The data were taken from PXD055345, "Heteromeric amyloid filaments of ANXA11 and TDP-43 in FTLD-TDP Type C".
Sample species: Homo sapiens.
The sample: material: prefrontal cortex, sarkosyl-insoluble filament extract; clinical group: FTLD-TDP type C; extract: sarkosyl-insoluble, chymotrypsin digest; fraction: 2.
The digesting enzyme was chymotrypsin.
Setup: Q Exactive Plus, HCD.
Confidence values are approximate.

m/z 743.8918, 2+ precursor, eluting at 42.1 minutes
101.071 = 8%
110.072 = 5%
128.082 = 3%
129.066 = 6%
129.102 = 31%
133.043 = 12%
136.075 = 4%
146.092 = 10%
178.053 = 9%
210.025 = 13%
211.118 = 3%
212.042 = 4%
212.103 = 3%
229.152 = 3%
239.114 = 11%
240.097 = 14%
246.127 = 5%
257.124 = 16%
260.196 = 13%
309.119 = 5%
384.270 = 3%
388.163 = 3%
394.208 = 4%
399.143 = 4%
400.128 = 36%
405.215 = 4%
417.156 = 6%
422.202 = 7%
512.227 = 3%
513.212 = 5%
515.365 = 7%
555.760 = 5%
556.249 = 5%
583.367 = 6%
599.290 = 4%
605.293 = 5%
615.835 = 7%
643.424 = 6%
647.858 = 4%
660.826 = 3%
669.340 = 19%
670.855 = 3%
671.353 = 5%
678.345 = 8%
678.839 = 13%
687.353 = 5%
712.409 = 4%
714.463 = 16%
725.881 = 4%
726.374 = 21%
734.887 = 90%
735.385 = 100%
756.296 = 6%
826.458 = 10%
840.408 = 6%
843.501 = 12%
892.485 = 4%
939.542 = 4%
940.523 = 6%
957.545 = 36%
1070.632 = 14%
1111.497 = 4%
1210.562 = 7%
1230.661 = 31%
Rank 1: QQC[+57.0215]INEAQRVKL
Estimated confidence: 0.99
Mass error: -2.1 ppm | Explained intensity: 72% | Bond coverage: 9 of 11 | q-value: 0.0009 | Protein: Coatomer subunit epsilon (COPE, O14579) | Residues: 32-43 | Measured neutral mass: 1485.769 Da | Residues whose order the peaks leave open: R9-V10
Fragment ions: y2 260.20 | y4 515.37 | y5 643.42 | y6 714.46 | y7 843.50 | y8 957.55 | y9 1070.63 | y10 1230.66 | y10^2 615.84 | b2 257.12 | b3 417.16 | b11^2 678.35 | y8-H2O 939.54 | y8-NH3 940.52 | y11-H2O^2 670.86 | y11-NH3^2 671.35 | b2-H2O 239.11 | b2-NH3 240.10 | b3-H2O 399.14 | b3-NH3 400.13 | b4-H2O 512.23 | b4-NH3 513.21 | b6-NH3 756.30 | b9-NH3 1111.50 | b9-H2O^2 555.76 | b9-NH3^2 556.25 | b10-NH3 1210.56 | b10-H2O^2 605.29 | b11-H2O^2 669.34 | a1 101.07 | precursor-H2O^2 734.89 | precursor-NH3^2 735.39 | internal-RVK 384.27 | internal-C[+57.0215]IN 388.16 | imm. C(cam) 133.04